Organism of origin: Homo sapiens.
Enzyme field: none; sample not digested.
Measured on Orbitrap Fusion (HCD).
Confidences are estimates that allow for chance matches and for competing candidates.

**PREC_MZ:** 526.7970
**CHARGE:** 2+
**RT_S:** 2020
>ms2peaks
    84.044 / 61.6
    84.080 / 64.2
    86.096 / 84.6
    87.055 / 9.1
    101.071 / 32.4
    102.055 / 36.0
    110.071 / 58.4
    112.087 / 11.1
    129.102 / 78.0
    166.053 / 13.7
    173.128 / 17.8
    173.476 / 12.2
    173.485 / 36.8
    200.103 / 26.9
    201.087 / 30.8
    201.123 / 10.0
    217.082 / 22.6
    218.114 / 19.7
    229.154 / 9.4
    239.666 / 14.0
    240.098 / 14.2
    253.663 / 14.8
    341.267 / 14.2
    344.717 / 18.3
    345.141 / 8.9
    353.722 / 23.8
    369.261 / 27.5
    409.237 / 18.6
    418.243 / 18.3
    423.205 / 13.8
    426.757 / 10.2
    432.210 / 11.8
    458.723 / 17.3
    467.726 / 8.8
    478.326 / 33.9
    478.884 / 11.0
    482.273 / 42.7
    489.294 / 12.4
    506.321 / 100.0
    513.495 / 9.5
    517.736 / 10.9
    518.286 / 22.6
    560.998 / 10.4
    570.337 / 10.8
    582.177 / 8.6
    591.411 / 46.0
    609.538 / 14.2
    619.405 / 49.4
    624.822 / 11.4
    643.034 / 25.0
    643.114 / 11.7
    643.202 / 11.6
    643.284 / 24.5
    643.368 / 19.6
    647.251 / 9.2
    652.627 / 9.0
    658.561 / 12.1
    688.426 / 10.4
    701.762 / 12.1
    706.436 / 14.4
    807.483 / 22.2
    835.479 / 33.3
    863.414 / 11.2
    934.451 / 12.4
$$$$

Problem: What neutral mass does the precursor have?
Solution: In daltons, 1051.579, from (m/z − 1.00728) × 2.

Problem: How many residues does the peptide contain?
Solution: Residue count: 9.

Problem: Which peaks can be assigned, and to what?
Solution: 218.11 y2, 369.26 b3, 506.32 b4, 253.66 b4^2+, 619.41 b5, 706.44 b6, 353.72 b6^2+, 835.48 b7, 418.24 b7^2+, 482.27 b8^2+, 200.10 y2-H2O, 201.09 y2-NH3, 489.29 b4-NH3, 688.43 b6-H2O, 344.72 b6-H2O^2+, 409.24 b7-H2O^2+, 341.27 a3, 478.33 a4, 591.41 a5, 807.48 a7, 518.29 p-NH3^2+, 173.13 IS-CO internal, 201.12 IS internal, 217.08 SE internal, 345.14 SEQ internal, 84.04 immonium E-H2O, 86.10 immonium L/I, 101.07 immonium Q, 102.06 immonium E, 110.07 immonium H, 112.09 immonium R-NH3

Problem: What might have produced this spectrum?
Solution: RLVHISEQA (prob. 99%)

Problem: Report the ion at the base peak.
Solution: Peak m/z 506.321 -> b4: the first 4 residues (RLVH), charge 1+.

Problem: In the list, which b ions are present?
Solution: b3, b4, b5, b6, b7 and b8.